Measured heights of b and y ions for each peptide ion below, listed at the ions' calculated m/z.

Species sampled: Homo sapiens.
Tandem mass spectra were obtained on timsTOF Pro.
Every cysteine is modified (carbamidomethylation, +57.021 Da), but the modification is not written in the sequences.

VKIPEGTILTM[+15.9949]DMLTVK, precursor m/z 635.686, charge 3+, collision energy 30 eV
341.25 : 655 b3
347.23 : 813 y3
460.31 : 432 y4
476.30 : 748 b9^2
477.74 : 561 y8^2
526.82 : 468 b10^2
591.35 : 734 y5
657.85 : 1000 b12^2
706.38 : 496 y6
725.42 : 611 b7
782.90 : 568 y14^2
838.50 : 647 b8
839.44 : 518 y15^2
853.42 : 511 y7
951.59 : 396 b9
954.46 : 777 y8
1067.55 : 518 y9
1199.67 : 353 b11

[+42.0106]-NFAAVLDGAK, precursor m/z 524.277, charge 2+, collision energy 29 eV
304.13 : 477 b2
446.20 : 459 b4
658.36 : 610 b6
673.39 : 376 y7
744.43 : 1000 y8
773.38 : 307 b7

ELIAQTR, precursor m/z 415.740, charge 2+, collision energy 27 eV
243.13 : 420 b2
276.17 : 308 y2
404.23 : 934 y3
475.26 : 1000 y4
588.35 : 652 y5
701.43 : 432 y6

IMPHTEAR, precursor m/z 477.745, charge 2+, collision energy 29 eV
246.16 : 625 y2
375.20 : 641 y3
476.25 : 621 y4
613.31 : 467 y5
710.36 : 1000 y6
841.40 : 287 y7

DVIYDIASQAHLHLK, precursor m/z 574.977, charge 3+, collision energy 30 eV
328.19 : 440 b3
397.26 : 293 y3
502.79 : 639 y9^2
510.34 : 408 y4
559.33 : 461 y10^2
616.84 : 618 y11^2
647.40 : 644 y5
698.37 : 665 y12^2
718.44 : 414 y6
754.91 : 424 y13^2
846.49 : 382 y7
933.53 : 539 y8
1004.56 : 1000 y9
1117.65 : 288 y10

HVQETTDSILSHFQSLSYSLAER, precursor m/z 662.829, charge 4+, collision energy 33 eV
375.20 : 593 y3
406.18 : 680 b7^2
449.70 : 780 b8^2
488.28 : 400 y4
494.24 : 560 b4
575.31 : 493 y5
595.28 : 700 b5
674.83 : 1000 b12^2
738.38 : 407 y6
811.36 : 233 b7
819.42 : 340 y14^2
825.41 : 433 y7
855.91 : 673 b15^2
898.39 : 207 b8
976.99 : 854 y17^2
1300.65 : 373 y11

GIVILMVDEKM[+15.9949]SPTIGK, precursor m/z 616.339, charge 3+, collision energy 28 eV
270.18 : 1000 b3
383.27 : 750 b4
496.35 : 250 b5
610.81 : 826 y11^2
732.88 : 618 y13^2
789.42 : 542 y14^2
838.95 : 674 y15^2
877.48 : 62 y8

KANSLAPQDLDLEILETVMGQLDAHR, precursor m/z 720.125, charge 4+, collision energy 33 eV
293.17 : 495 b6^2
383.21 : 252 y3
401.21 : 357 b4
498.24 : 265 y4
514.30 : 311 b5
577.30 : 259 b11^2
585.34 : 1000 b6
611.33 : 219 y5
633.84 : 397 b12^2
685.35 : 406 y12^2
739.38 : 212 y6
796.41 : 378 y7
806.41 : 265 y14^2
811.44 : 539 b15^2
862.95 : 529 y15^2
920.47 : 548 y16^2
925.47 : 191 b9
926.49 : 225 b17^2
927.45 : 172 y8
977.01 : 163 y17^2
1026.51 : 151 y9
1127.56 : 132 y10
1153.58 : 166 b11
1256.61 : 191 y11
1369.69 : 83 y12

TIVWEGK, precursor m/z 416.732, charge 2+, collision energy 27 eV
333.18 : 538 y3
500.29 : 333 b4
519.26 : 305 y4
618.32 : 1000 y5
686.35 : 382 b6
731.41 : 743 y6

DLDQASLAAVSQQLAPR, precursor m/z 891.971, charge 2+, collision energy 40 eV
272.17 : 394 y2
343.21 : 302 y3
344.15 : 387 b3
456.29 : 330 y4
472.20 : 279 b4
543.24 : 438 b5
584.35 : 381 y5
630.27 : 213 b6
712.41 : 206 y6
743.36 : 216 b7
799.44 : 1000 y7
814.39 : 413 b8
885.43 : 403 b9
898.51 : 394 y8
969.55 : 898 y9
984.50 : 235 b10
1040.58 : 556 y10
1071.53 : 146 b11
1153.67 : 260 y11
1199.59 : 298 b12
1240.70 : 273 y12
1311.74 : 133 y13
1440.73 : 159 b14
1511.77 : 197 b15

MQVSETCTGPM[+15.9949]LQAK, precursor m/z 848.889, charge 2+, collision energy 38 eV
446.21 : 324 b4
459.29 : 798 y4
676.30 : 1000 b6
703.38 : 784 y6
760.40 : 626 y7
836.33 : 317 b7
861.45 : 65 y8
937.38 : 676 b8
994.40 : 604 b9
1021.48 : 676 y9
1122.53 : 403 y10
1251.57 : 446 y11
1338.60 : 460 y12
1437.67 : 403 y13

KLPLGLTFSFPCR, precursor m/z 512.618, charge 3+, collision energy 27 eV
335.15 : 756 y2
432.20 : 915 y3
509.34 : 1000 b5
579.27 : 197 y4
601.35 : 467 b11^2
622.43 : 513 b6
666.30 : 500 y5
723.48 : 283 b7
813.37 : 500 y6
870.54 : 250 b8
914.42 : 599 y7
957.58 : 138 b9
1084.52 : 447 y9

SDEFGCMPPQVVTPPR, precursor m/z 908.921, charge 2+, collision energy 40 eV
369.22 : 1000 y3
470.27 : 619 y4
827.27 : 770 b7
924.32 : 281 b8
990.57 : 396 y9
1121.61 : 576 y10
1338.67 : 317 y12
1485.73 : 338 y13